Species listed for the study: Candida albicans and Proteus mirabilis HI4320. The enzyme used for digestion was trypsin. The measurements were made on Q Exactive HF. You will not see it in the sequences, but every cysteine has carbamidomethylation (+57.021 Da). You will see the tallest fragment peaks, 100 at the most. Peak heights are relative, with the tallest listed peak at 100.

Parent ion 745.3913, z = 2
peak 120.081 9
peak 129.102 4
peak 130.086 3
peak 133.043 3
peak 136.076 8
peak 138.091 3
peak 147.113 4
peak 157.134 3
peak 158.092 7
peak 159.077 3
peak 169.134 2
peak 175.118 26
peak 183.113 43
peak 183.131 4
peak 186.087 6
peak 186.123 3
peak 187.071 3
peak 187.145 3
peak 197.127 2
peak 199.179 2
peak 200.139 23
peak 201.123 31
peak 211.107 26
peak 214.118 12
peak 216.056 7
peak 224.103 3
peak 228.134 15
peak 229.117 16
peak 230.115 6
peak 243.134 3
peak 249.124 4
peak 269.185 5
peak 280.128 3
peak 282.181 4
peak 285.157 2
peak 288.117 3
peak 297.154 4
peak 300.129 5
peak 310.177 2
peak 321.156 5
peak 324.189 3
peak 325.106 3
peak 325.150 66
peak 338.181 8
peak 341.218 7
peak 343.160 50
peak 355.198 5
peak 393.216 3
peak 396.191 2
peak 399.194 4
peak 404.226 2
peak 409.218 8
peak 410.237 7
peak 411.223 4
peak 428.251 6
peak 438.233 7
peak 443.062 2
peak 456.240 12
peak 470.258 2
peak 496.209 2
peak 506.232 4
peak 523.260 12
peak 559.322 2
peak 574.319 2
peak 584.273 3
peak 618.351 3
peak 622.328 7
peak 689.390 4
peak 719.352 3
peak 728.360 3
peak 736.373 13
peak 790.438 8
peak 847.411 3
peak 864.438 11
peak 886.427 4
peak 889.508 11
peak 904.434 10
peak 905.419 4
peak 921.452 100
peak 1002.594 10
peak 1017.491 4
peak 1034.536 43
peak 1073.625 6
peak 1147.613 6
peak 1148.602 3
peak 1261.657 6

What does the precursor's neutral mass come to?
1488.768 Da, obtained as 2 × (m/z − 1.00728).

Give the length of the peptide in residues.
Residues: 13.

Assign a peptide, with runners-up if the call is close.
EVNLLGQNVNAYR
Confidence in the match: firm, 99%
Runners-up: none

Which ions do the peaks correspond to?
- 136.076: immonium Y
- 158.092: y1-17
- 175.118: y1
- 186.087: internal GQ
- 186.123: internal VN-28
- 200.139: internal NL-28
- 201.123: a2
- 211.107: b2-18
- 214.118: internal VN
- 228.134: internal NL
- 229.117: b2
- 285.157: internal VNA
- 300.129: internal GQN
- 321.156: y2-17
- 325.150: b3-18
- 338.181: y2
- 341.218: internal NLL
- 343.160: b3
- 399.194: internal GQNV
- 409.218: y3
- 428.251: a4
- 438.233: b4-18
- 456.240: b4
- 506.232: y4-17
- 523.260: y4
- 574.319: y10(2+)
- 622.328: y5
- 719.352: y6-17
- 736.373: y6
- 847.411: y7-17
- 864.438: y7
- 904.434: y8-17
- 921.452: y8
- 1034.536: y9
- 1147.613: y10
- 1261.657: y11

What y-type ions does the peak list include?
y1, y2, y3, y4, y5, y6, y7, y8, y9, y10 and y11.

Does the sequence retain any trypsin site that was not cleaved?
None present.